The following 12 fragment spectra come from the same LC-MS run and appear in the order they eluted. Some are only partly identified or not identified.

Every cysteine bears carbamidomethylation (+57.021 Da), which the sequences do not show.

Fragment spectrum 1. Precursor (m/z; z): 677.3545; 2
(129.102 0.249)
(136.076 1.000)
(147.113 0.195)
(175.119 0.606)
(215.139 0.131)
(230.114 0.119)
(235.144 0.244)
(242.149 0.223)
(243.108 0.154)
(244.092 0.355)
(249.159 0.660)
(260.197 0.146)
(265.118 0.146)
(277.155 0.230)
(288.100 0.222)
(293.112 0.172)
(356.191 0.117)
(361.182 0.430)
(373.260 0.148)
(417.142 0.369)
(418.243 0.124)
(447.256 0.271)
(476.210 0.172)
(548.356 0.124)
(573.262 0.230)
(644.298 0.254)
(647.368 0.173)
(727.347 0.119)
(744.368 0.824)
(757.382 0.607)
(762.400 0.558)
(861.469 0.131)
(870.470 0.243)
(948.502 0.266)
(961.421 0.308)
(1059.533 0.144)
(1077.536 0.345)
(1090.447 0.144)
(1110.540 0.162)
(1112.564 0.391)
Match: no peptide assigned

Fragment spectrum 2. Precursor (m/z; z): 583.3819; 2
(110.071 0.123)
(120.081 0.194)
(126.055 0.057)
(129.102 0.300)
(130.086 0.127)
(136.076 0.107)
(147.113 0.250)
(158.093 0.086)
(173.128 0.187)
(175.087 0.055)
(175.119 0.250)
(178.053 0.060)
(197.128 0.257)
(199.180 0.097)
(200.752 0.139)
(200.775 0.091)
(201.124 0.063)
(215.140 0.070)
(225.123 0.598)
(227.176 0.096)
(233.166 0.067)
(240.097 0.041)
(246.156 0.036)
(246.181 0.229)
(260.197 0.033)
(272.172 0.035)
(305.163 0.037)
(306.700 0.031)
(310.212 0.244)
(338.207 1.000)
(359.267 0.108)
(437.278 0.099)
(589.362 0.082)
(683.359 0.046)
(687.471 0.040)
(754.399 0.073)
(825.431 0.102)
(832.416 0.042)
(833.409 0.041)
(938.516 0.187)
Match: no confident match

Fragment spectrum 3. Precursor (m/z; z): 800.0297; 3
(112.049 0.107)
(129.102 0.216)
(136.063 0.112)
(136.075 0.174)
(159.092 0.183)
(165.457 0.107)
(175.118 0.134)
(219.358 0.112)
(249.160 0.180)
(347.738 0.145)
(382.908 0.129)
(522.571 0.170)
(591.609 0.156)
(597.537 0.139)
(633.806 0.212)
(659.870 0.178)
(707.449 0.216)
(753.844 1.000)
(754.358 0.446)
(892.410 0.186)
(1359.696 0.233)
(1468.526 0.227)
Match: ALSCDGTTMELPMVMSHM[+15.9949]KSR
Certainty: very low, 30%
Other contenders: ALSCDGTTMELPMVM[+15.9949]SHMKSR, very low, 15%
Peak annotations for the leading candidate:
- y7, 892.41
- y1, 175.12

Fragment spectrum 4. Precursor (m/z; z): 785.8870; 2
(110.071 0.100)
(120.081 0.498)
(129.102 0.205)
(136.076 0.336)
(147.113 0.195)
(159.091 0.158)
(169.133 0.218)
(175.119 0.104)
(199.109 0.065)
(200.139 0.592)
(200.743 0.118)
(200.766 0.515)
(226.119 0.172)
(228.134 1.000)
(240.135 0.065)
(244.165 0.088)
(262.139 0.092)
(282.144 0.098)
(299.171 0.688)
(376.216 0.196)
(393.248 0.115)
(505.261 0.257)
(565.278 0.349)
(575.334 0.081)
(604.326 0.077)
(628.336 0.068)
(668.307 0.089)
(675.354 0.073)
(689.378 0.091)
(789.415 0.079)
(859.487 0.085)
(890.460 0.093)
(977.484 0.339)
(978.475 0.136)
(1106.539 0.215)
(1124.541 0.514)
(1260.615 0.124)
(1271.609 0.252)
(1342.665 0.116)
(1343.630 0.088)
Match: YFGPSCAVNSLIDK
Certainty: high, 85%
Other contenders: nothing close
Mods: only the fixed ones
Bonds covered: 7 of 13
Protein's organism: Apis mellifera
Peak annotations:
- immonium F, 120.08
- immonium Y, 136.08
- y10, 1106.54
- y1-18, 129.10
- y1, 147.11
- y12, 1260.62
- y2, 262.14
- y6, 689.38
- y8, 859.49
- y5, 575.33
Probable second peptide in the scan: NLAFFSTNAVEGTAK [z=2] - b2 228.13, b3 299.17, y4 376.22, y5 505.26, y6 604.33, y10 977.48

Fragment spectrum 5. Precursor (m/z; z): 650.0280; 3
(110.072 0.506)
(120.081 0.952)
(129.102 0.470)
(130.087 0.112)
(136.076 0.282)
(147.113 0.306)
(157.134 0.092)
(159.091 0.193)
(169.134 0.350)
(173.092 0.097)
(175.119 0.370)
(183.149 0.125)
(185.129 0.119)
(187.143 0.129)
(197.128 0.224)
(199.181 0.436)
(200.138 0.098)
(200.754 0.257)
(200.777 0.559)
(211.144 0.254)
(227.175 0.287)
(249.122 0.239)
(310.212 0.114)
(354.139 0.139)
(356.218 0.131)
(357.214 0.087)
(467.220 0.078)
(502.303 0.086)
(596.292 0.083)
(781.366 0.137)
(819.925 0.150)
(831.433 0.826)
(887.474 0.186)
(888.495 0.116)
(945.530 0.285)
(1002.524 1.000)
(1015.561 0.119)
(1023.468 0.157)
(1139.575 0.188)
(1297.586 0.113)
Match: LPVLSWIHPESQATITR
Certainty: moderate, 65%
Other contenders: nothing close
Peak annotations:
- y9, 1002.52
- immonium H, 110.07
- y1, 175.12
- b2, 211.14
- immonium W, 159.09
- y10, 1139.58
- b16^2, 887.47
- y14^2, 819.93
- a2, 183.15
- b3, 310.21

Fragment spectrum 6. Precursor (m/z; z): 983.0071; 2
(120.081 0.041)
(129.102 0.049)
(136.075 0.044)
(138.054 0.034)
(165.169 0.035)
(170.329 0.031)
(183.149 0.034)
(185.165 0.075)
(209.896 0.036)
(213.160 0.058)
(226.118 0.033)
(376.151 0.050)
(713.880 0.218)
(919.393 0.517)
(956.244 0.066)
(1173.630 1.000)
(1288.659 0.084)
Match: IVEYTADPINGFNAVVSR
Certainty: low, 60%
Other contenders: nothing close
Peak annotations:
- y11, 1173.63
- y12, 1288.66
- a2, 185.17
- b2, 213.16
- immonium Y, 136.08
- immonium F, 120.08

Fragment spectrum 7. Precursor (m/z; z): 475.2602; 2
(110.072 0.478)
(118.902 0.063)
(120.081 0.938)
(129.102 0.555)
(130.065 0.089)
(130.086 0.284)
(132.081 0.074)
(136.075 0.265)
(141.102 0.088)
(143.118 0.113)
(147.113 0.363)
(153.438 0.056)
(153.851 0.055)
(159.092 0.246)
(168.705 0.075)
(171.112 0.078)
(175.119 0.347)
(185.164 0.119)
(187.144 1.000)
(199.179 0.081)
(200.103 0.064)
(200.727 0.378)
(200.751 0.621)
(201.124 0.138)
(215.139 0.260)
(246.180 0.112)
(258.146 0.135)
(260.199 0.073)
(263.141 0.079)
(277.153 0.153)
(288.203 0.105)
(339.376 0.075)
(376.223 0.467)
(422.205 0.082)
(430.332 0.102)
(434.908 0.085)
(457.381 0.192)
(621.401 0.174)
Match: none found

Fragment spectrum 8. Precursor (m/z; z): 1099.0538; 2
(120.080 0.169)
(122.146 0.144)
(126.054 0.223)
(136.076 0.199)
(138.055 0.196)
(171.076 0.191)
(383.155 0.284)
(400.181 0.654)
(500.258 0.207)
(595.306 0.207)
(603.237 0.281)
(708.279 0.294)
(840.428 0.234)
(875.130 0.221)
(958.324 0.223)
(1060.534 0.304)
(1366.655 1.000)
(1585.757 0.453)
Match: DNLGIVPGGQWGPNLQEFQK
Certainty: low, 60%
Other contenders: nothing close
Peak annotations:
- b4, 400.18
- y14, 1585.76
- y9, 1060.53
- b4-17, 383.16
- b6-17, 595.31
- immonium F, 120.08

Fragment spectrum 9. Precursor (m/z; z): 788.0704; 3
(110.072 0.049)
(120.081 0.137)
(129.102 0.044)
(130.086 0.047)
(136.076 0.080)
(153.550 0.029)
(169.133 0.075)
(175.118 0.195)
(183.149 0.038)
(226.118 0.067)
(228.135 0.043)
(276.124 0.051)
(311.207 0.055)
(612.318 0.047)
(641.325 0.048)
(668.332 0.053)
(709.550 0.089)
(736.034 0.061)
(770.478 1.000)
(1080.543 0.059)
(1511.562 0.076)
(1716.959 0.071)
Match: none found

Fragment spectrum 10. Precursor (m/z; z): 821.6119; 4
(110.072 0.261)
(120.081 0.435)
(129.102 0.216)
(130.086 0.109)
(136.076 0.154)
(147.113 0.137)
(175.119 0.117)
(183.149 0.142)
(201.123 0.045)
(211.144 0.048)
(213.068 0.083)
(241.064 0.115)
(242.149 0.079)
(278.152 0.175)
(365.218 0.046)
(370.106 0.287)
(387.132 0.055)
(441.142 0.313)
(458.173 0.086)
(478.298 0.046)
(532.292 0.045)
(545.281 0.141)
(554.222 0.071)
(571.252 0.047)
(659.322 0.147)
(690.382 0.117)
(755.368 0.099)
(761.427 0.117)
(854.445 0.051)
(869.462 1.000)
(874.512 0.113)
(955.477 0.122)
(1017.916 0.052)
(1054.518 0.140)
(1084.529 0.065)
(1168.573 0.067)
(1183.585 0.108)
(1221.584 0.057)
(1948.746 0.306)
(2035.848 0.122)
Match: unidentified
Some peaks fit a peptide that may have been co-isolated: GPPILAEDFLDIEGQPINPWSR [z=3] - y1 175.12, b4 365.22, y4 545.28, y5 659.32, y7 869.46, y10 1183.59

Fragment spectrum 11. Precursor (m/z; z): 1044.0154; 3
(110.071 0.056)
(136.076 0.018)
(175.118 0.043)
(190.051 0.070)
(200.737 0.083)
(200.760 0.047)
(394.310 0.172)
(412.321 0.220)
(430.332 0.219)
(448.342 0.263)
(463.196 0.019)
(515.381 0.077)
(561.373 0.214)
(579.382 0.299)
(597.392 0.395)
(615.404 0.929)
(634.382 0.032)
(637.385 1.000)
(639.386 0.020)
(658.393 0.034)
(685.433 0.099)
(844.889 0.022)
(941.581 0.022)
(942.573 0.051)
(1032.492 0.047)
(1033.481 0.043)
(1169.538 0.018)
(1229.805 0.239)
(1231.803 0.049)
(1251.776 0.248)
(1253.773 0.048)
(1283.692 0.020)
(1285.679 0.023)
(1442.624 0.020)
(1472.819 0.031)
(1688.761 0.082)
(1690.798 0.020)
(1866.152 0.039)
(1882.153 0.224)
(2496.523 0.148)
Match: no reliable match

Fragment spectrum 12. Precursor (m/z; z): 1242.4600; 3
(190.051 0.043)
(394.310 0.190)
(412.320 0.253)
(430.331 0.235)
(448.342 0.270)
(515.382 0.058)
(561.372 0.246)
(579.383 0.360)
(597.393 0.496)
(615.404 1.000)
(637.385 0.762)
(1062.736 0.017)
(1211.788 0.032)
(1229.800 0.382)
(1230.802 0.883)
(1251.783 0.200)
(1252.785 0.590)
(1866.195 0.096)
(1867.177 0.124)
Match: none found

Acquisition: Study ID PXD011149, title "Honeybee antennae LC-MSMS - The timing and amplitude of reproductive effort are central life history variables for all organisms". Sample origin: Apis mellifera. Proteolysis was carried out with trypsin. The instrument in this experiment was Q Exactive.